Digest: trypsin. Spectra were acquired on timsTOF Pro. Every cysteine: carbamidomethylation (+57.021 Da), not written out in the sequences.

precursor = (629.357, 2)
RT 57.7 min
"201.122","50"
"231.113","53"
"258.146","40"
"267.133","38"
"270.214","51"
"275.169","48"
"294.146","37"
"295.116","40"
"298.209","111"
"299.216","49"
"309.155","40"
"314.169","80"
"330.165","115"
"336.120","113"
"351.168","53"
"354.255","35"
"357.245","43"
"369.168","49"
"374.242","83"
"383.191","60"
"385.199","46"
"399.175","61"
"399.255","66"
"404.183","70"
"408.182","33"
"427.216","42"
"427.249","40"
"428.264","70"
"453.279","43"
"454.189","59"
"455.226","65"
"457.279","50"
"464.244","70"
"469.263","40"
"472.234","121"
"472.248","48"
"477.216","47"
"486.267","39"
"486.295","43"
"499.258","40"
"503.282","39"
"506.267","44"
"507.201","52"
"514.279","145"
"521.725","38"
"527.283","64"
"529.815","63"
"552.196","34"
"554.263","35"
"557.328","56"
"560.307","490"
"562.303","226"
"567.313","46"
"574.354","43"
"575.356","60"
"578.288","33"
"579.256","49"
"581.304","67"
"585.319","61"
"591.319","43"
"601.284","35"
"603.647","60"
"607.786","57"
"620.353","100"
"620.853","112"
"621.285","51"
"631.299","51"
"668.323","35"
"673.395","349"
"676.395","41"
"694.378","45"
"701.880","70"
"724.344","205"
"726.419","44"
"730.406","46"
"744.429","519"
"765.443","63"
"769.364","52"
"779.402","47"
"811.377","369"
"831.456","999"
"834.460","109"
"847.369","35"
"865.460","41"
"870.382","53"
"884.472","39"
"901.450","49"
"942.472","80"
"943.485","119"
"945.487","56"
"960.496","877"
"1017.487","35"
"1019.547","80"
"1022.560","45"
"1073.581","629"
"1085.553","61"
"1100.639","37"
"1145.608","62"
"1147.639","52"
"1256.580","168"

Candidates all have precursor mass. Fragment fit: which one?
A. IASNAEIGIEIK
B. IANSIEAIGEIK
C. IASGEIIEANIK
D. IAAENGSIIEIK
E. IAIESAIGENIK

Answer: E

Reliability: 99%
Fragment assignments: [(270.21, "a3"), (298.21, "b3"), (314.17, "int. AIE"), (330.17, "int. IES"), (374.24, "y3"), (427.25, "b4"), (472.23, "y9-NH3²⁺"), (486.30, "a5"), (503.28, "y4"), (514.28, "b5"), (557.33, "a6"), (560.31, "y5"), (567.31, "b6-H2O"), (585.32, "b6"), (620.35, "parent-H2O²⁺"), (620.85, "parent-NH3²⁺"), (673.40, "y6"), (726.42, "y7-H2O"), (744.43, "y7"), (831.46, "y8"), (884.47, "b9"), (942.47, "y9-H2O"), (943.49, "y9-NH3"), (960.50, "y9"), (1073.58, "y10")]